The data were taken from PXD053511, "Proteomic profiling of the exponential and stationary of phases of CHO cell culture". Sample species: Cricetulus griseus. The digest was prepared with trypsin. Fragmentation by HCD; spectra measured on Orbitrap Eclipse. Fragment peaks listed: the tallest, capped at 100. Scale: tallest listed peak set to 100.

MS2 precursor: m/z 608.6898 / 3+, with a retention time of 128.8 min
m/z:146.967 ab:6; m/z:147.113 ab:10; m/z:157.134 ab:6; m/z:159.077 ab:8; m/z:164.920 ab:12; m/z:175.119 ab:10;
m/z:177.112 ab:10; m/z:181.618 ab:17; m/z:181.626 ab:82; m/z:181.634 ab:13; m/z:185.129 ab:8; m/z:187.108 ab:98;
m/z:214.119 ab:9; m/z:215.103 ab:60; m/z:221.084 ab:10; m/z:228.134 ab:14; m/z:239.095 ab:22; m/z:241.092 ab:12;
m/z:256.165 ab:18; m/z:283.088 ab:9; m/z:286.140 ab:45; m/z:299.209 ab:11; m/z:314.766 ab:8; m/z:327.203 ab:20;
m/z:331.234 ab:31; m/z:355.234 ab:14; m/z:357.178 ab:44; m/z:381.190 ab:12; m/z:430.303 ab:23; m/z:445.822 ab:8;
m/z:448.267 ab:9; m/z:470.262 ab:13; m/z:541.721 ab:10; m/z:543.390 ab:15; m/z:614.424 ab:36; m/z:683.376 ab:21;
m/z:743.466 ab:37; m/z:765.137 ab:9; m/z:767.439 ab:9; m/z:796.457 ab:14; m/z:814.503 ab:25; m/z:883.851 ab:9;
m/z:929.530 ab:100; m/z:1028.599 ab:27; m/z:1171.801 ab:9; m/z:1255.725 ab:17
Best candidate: DVAAIVGGLVDAEALVALK
Match confidence: 0.99
Mods: none
Monoisotopic mass: 1823.0404 Da
Mass error: +3.9 ppm
Matched intensity: 70%
Bonds covered: 15 of 18
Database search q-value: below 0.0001
Organism: Cricetulus griseus
Measured neutral mass: 1823.048 Da
Stretches of unproven order: D1-V2, A17-L18
Fragment matches: 147.113 y(1), 157.134 int(AI-CO), 185.129 int(AI), 187.108 a(2), 214.119 int(VGG), 215.103 b(2), 228.134 int(GGL), 256.165 int(AAI), 286.140 b(3), 327.203 int(IVGG), 331.234 y(3), 355.234 int(VAAI), 357.178 b(4), 430.303 y(4), 470.262 b(5), 543.390 y(5), 614.424 y(6), 683.376 b(8), 743.466 y(7), 796.457 b(9), 814.503 y(8), 929.530 y(9), 1028.599 y(10), 1255.725 y(13)